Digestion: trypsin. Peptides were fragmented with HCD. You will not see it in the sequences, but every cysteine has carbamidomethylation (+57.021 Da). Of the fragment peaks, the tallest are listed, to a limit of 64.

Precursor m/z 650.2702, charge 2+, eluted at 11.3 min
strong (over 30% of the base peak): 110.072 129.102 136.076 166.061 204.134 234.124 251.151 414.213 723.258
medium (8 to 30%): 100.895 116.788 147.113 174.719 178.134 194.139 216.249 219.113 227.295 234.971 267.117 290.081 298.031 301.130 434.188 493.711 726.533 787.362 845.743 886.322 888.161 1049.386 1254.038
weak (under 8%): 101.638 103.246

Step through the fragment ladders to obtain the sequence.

At charge 2+, a precursor m/z of 650.2702 gives a neutral mass of 1298.526 Da.

y ions read from the C-terminal end; the starting point is water plus a proton (19.018):
y1 147.113: +128.095 = K
y2 204.134: +57.021 = G
y4 434.188: +230.054 = a gap consistent with D + D
y6 723.258: +289.070 = maybe C(+57.02) + E; order not shown
y7 886.322: +163.064 = Y
y8 1049.386: +163.064 = Y
Last y -> MH+ (whole peptide): 250.15 = maybe H + L/I; order not shown

From a start of one proton (1.007), the b ions read from the N-terminal end:
b2 251.151: +250.144 = maybe H + L/I; order not shown
b3 414.213: +163.062 = Y

From these steps alone: [gap 250.144]YY[gap 289.070][gap 230.054]GK.

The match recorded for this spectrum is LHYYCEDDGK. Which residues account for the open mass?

The gap of 250.144 is LH, calculated 250.143.
The gap of 289.070 is C(cam)E, calculated 289.073.
The gap of 230.054 is DD, calculated 230.054.
Total: 1298.524 Da calculated, 1298.526 Da from the precursor.

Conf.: high
Peak identities:
110.072: imm H
251.151: b2
204.134: y2
129.102: y1-18
136.076: imm Y
414.213: b3
723.258: y6
1049.386: y8
886.322: y7
434.188: y4
290.081: internal CE
301.130: internal HY
147.113: y1